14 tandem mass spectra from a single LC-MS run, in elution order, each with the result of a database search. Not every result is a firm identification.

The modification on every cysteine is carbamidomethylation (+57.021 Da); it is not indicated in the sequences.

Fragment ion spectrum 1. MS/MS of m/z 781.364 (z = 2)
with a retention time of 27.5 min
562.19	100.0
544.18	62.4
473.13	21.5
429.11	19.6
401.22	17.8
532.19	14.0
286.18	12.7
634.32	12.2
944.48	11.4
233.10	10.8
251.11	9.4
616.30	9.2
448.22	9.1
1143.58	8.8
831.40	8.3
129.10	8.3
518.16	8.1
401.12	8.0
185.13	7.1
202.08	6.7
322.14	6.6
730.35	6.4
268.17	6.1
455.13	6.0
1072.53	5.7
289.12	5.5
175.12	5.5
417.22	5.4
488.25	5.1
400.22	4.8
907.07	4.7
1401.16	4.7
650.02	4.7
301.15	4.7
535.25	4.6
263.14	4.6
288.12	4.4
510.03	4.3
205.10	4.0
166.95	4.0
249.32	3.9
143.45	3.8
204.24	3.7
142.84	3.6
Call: SNSEAQLTNSQPER as its M+1 isotope
Confidence: 90%
Peaks accounted for: y1 = 175.12, y3 = 401.22, y5 = 616.30, y6 = 730.35, y7 = 831.40, y8 = 944.48, y9 = 1072.53, y10 = 1143.58, b2 = 202.08, b3 = 289.12

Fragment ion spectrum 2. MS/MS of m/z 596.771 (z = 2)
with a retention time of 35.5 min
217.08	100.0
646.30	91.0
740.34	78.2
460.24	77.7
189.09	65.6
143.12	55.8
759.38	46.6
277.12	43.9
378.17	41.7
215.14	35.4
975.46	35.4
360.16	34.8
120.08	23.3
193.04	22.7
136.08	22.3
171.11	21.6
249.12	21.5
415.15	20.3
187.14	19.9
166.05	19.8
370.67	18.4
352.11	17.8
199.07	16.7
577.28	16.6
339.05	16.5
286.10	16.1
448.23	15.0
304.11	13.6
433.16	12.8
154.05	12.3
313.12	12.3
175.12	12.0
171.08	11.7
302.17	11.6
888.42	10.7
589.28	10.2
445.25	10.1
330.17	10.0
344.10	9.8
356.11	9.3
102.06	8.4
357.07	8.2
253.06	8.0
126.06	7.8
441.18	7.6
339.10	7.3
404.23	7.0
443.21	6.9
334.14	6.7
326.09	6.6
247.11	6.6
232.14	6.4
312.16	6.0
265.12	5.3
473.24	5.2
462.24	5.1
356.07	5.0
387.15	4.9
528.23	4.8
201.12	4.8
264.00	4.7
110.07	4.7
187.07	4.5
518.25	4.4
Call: SESELGEPMGR as its M+1 isotope
Confidence: 99%
Peaks accounted for: y1 = 175.12, y2 = 232.14, y4 = 460.24, y5 = 589.28, y6 = 646.30, y7 = 759.38, y8 = 888.42, y9 = 975.46, b2 = 217.08, b3 = 304.11, b4 = 433.16, y4-NH3 = 443.21, b2-H2O = 199.07, b3-H2O = 286.10, b4-H2O = 415.15, b5-H2O = 528.23, a2 = 189.09, int(LG-CO) = 143.12, int(LG) = 171.11, int(GE) = 187.07, int(SEL-H2O) = 312.16, int(SEL) = 330.17, immonium E = 102.06

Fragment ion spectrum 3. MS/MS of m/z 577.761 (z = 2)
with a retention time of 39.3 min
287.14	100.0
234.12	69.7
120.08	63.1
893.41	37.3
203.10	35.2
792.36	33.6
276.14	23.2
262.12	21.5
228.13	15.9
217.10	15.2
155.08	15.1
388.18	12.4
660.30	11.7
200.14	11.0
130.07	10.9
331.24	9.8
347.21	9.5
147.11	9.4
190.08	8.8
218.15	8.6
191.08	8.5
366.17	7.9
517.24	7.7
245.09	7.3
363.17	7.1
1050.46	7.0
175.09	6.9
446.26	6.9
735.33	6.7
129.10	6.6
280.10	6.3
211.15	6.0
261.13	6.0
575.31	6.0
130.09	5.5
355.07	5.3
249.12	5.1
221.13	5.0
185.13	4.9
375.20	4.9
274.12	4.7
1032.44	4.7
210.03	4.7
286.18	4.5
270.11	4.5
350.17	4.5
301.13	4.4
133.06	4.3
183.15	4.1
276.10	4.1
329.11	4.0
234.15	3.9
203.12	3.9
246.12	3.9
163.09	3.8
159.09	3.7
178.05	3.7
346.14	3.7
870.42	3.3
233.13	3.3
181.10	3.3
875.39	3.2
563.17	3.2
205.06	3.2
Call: NFTGCEDLAK
Confidence: 99%
Peaks accounted for: y1 = 147.11, y2 = 218.15, y3 = 331.24, y4 = 446.26, y5 = 575.31, y6 = 735.33, y7 = 792.36, y8 = 893.41, b2 = 262.12, b3 = 363.17, y1-H2O = 129.10, y1-NH3 = 130.09, y2-H2O = 200.14, y8-H2O = 875.39, b2-NH3 = 245.09, b3-NH3 = 346.14, a2 = 234.12, int(LA) = 185.13, int(FT-CO) = 221.13, int(FT) = 249.12, immonium F = 120.08

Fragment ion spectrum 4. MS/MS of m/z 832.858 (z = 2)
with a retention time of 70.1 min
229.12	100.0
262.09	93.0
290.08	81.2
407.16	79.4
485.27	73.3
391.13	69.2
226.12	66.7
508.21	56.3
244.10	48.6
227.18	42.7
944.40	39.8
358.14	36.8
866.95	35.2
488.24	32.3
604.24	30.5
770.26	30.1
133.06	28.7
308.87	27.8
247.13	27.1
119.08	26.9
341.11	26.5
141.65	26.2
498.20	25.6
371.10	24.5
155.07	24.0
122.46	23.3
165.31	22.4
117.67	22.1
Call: DQNSAGEEINVTCEV
Confidence: 90%
Peaks accounted for: y2 = 247.13, y3 = 407.16, y4 = 508.21, b2 = 244.10, b3 = 358.14, b9 = 944.40, y2-H2O = 229.12, b3-NH3 = 341.11, b5-H2O = 498.20, int(TCE) = 391.13

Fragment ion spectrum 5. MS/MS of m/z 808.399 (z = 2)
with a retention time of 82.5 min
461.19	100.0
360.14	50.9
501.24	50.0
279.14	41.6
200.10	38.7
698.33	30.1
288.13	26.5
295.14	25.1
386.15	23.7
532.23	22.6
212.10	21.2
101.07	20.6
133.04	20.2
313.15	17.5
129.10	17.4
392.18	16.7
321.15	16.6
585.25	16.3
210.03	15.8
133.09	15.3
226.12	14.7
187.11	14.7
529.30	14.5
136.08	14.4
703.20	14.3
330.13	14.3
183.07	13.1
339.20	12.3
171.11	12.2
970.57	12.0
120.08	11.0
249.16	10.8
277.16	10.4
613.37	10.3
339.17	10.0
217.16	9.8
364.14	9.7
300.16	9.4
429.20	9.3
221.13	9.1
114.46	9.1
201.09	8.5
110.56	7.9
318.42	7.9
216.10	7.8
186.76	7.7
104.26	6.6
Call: AQCPQIFQNPNTVV
Confidence: 85%
Peaks accounted for: y2 = 217.16, y5 = 529.30, b2 = 200.10, b3 = 360.14, b5 = 585.25, b6 = 698.33, immonium Q = 101.07, immonium F = 120.08, immonium C(cam) = 133.04

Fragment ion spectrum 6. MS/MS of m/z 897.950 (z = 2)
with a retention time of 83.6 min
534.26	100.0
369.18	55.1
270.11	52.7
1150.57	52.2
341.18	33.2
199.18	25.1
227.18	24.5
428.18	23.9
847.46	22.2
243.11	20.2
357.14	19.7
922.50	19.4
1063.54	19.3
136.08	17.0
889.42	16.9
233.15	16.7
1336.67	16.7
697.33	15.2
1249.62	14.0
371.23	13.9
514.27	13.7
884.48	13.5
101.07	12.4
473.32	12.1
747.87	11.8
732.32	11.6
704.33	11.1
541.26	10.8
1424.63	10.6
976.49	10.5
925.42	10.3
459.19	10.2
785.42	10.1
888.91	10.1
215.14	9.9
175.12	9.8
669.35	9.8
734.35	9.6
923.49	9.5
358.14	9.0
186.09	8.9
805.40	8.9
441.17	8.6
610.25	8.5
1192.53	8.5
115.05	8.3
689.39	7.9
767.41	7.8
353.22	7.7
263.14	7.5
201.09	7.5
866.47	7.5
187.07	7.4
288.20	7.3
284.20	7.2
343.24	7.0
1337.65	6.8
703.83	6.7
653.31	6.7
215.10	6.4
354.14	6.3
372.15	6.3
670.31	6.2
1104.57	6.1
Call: LIGSPPGYVGYSEGGQLT
Confidence: 90%
Peaks accounted for: y2 = 233.15, b2 = 227.18, b3 = 284.20, b4 = 371.23, b8 = 785.42, b9 = 884.48, b11 = 1104.57, y2-H2O = 215.14, b4-H2O = 353.22, b8-H2O = 767.41, b9-H2O = 866.47, b10-H2O = 923.49, a2 = 199.18, a4 = 343.24, immonium Q = 101.07, immonium Y = 136.08

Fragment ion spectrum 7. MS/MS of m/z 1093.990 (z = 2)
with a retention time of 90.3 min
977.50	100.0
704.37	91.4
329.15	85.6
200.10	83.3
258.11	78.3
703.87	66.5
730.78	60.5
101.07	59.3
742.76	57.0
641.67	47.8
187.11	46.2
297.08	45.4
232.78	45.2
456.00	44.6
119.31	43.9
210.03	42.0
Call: unknown

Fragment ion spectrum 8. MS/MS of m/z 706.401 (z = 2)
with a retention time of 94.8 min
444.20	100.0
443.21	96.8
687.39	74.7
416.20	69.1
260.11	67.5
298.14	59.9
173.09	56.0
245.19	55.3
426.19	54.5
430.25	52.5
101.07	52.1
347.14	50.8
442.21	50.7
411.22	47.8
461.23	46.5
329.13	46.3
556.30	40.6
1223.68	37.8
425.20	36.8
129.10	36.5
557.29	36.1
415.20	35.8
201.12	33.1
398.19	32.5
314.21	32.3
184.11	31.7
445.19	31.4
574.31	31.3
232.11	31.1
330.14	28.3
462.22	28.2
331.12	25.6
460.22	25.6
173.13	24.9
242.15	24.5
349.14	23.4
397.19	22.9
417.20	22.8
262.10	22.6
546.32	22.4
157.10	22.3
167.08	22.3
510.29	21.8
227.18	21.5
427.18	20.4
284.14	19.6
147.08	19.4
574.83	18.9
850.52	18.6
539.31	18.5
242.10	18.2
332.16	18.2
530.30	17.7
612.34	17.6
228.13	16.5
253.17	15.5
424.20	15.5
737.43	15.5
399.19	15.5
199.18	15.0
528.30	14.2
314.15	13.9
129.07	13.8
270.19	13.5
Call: LRPLEGAIGSTAGVA
Confidence: 55%
Peaks accounted for: b2 = 270.19, b7 = 737.43, b8 = 850.52, b13 = 1223.68, b13++ = 612.34, y3-H2O = 228.13, b2-NH3 = 253.17, b11-H2O++ = 539.31, b12-H2O++ = 574.83

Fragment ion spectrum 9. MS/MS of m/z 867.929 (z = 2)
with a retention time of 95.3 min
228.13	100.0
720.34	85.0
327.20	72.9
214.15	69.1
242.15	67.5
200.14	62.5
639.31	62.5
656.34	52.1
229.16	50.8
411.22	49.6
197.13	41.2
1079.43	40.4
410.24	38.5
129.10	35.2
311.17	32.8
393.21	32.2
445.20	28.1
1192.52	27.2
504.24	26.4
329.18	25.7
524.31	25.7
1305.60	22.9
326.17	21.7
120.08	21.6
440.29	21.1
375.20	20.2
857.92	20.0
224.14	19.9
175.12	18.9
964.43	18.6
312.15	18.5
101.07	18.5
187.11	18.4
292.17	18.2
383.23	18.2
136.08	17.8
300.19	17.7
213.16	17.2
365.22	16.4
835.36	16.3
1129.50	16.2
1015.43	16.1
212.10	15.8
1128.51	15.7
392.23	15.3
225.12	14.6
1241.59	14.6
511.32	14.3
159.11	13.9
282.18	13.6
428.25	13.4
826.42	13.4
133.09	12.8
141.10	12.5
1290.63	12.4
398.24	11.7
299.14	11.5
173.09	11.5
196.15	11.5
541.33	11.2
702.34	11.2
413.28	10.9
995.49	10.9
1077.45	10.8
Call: NIVLAFSQCKEPNSAG
Confidence: 80%
Peaks accounted for: y5 = 445.20, y7 = 702.34, y10 = 1077.45, b2 = 228.13, b3 = 327.20, b4 = 440.29, b5 = 511.32, b11 = 1290.63, a2 = 200.14, int(PNS) = 299.14, immonium Q = 101.07, immonium F = 120.08

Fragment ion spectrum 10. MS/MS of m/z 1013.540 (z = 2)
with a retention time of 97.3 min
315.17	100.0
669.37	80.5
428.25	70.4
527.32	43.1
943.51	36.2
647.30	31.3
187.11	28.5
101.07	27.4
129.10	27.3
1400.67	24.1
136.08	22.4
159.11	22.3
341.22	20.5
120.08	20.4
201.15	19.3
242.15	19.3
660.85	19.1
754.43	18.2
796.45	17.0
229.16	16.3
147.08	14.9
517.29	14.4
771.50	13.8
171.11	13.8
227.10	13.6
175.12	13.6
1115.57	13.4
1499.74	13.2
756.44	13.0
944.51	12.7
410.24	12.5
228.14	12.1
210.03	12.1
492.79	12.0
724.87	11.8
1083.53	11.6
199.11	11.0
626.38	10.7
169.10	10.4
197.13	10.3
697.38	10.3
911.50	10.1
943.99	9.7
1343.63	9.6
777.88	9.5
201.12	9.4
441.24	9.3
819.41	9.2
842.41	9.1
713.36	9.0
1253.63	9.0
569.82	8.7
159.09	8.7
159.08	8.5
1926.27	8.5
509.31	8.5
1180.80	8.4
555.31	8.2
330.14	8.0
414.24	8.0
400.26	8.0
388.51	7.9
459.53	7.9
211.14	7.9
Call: SVQIVVGDLGDPESLKAAVE
Confidence: 90%
Peaks accounted for: y5 = 517.29, y9 = 943.51, y11 = 1115.57, y14 = 1400.67, y15 = 1499.74, b2 = 187.11, b3 = 315.17, b4 = 428.25, b5 = 527.32, b6 = 626.38, y18-H2O++ = 911.50, b2-H2O = 169.10, b4-H2O = 410.24, b5-H2O = 509.31, a2 = 159.11, int(AAV) = 242.15, int(VQI) = 341.22, int(PESLK) = 555.31, immonium Q = 101.07

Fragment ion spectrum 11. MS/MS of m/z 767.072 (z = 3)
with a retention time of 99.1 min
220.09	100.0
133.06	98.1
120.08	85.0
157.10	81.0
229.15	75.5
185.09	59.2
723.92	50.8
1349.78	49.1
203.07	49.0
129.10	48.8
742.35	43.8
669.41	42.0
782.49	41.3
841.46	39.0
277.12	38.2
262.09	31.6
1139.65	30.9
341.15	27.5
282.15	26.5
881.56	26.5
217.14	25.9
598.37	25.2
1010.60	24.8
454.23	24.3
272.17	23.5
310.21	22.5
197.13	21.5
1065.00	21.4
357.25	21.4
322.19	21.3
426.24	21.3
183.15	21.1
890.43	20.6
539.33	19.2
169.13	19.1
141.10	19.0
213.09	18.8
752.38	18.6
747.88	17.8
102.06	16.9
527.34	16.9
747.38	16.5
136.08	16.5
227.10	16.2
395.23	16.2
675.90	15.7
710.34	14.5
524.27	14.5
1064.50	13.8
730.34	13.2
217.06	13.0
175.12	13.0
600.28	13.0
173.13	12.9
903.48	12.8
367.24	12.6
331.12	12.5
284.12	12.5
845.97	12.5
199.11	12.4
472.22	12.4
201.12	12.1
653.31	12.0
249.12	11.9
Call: M(+15.99)NPIQKIPVLVTPEGGIFESN
Confidence: 90%
Peaks accounted for: y1 = 133.06, y2 = 220.09, b2 = 262.09, b4 = 472.22, b5 = 600.28, b7 = 841.46, b12++ = 675.90, b16++ = 845.97, y2-NH3 = 203.07, y3-H2O = 331.12, int(PEG) = 284.12, int(IPV) = 310.21, int(PEGG) = 341.15, int(PEGGI) = 454.23, immonium E = 102.06, immonium F = 120.08

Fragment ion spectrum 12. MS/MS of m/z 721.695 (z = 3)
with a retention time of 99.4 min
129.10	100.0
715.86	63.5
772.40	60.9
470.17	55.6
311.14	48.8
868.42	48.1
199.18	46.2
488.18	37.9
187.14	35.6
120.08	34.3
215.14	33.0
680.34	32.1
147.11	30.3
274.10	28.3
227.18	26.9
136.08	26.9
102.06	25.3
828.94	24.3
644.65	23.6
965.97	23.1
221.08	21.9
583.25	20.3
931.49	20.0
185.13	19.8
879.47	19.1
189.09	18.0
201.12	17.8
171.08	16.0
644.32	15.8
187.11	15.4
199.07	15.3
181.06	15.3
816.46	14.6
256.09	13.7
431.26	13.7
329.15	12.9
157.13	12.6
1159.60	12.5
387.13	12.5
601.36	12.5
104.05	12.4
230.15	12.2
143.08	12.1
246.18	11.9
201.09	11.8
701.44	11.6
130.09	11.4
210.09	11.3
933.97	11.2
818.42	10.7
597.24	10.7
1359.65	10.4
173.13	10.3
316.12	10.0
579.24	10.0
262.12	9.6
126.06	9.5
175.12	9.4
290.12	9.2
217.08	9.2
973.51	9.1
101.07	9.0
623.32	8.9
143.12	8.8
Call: ESGMTIIAAEDLDDAAKNAVK as its M+1 isotope
Confidence: 99%
Peaks accounted for: y1 = 147.11, y2 = 246.18, y4 = 431.26, y7 = 701.44, y8 = 816.46, y9 = 931.49, y11 = 1159.60, y13++ = 680.34, y14++ = 715.86, y15++ = 772.40, y16++ = 828.94, y17++ = 879.47, y19++ = 973.51, b2 = 217.08, b3 = 274.10, y1-H2O = 129.10, y1-NH3 = 130.09, b2-H2O = 199.07, b3-H2O = 256.09, b4-H2O = 387.13, b5-H2O = 488.18, a1 = 102.06, a2 = 189.09, int(GMT) = 290.12, int(AED) = 316.12, immonium M = 104.05

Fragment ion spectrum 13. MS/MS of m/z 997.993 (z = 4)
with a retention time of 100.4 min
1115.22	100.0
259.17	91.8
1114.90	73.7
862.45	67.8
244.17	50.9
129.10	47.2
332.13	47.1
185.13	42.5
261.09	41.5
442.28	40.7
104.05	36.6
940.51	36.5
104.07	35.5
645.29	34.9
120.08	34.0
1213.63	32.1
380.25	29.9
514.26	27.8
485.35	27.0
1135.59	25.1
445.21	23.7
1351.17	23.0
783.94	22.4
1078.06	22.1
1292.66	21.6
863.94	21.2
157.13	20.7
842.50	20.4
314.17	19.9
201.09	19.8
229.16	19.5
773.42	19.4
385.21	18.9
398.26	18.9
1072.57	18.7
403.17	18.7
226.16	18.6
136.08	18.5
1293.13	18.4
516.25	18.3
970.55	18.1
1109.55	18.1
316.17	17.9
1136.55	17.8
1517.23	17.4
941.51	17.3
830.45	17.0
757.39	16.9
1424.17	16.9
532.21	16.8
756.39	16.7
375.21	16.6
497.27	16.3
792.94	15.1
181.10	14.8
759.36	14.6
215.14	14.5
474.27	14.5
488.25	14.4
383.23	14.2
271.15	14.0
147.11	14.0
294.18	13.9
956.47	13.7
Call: LAMEAEPTLANFDSAGVDSGMPKDVENNIQLEDLKPK as its M+2 isotope
Confidence: 90%
Peaks accounted for: y1 = 147.11, y2 = 244.17, y4 = 485.35, y7 = 842.50, y8 = 970.55, y16++ = 940.51, y19++ = 1078.06, y20++ = 1135.59, y20+++ = 757.39, y22++ = 1213.63, y24++ = 1292.66, y31+++ = 1114.90, b2 = 185.13, b3 = 316.17, b4 = 445.21, b5 = 516.25, b6 = 645.29, b9 = 956.47, y1-H2O = 129.10, y2-H2O = 226.16, a2 = 157.13, a5 = 488.25, int(AME) = 332.13, int(PTLA) = 383.23, int(AMEA) = 403.17, int(PTLAN) = 497.27, immonium M = 104.05, immonium F = 120.08

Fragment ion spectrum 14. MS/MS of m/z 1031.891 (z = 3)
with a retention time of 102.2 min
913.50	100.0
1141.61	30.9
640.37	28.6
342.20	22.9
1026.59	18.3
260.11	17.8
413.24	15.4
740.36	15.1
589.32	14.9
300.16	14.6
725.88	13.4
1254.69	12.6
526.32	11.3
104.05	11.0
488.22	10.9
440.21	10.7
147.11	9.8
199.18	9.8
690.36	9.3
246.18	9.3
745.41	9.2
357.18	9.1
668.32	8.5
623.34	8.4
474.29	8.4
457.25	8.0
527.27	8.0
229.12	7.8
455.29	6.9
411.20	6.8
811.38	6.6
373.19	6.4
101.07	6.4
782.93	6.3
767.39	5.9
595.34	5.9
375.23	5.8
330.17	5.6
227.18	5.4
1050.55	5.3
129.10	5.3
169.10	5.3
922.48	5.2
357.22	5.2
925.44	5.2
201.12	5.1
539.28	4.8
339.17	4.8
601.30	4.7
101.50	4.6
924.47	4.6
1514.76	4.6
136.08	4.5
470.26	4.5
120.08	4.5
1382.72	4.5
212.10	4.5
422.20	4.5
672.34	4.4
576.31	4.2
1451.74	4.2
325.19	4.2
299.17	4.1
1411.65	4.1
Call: LIDLANPNAQTIDALM(+15.99)QLDLPAGVDVEVK as its M+1 isotope
Confidence: 90%
Peaks accounted for: y1 = 147.11, y2 = 246.18, y3 = 375.23, y4 = 474.29, y5 = 589.32, y7 = 745.41, y9 = 913.50, y9++ = 457.25, y10 = 1026.59, y11 = 1141.61, y12 = 1254.69, b2 = 227.18, b3 = 342.20, b4 = 455.29, b5 = 526.32, b6 = 640.37, b10 = 1050.55, y1-H2O = 129.10, y3-H2O = 357.22, b6-NH3 = 623.34, a2 = 199.18, int(PA) = 169.10, int(ID-CO) = 201.12, int(NP) = 212.10, int(ID) = 229.12, int(LAN) = 299.17, int(DLA) = 300.16, int(PAGV) = 325.19, int(TID) = 330.17, int(QLD) = 357.18, int(PNAQ) = 411.20, int(IDLA) = 413.24, int(PAGVD) = 440.21, int(QLDL) = 470.26, int(PAGVDV) = 539.28, immonium Q = 101.07, immonium M = 104.05

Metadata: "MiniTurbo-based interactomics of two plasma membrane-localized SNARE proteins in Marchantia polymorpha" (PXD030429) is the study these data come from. This sample is of Marchantia polymorpha origin. Streptavidin or Myc-Trap pulldown, on-bead trypsin digestion, stage-tip desalting; nanoLC C18 (EASY-nLC) coupled to Q Exactive (Plus), DDA Top10/Top15 HCD. Protein digestion was performed with trypsin. Tandem mass spectra were obtained on Q Exactive by means of HCD fragmentation.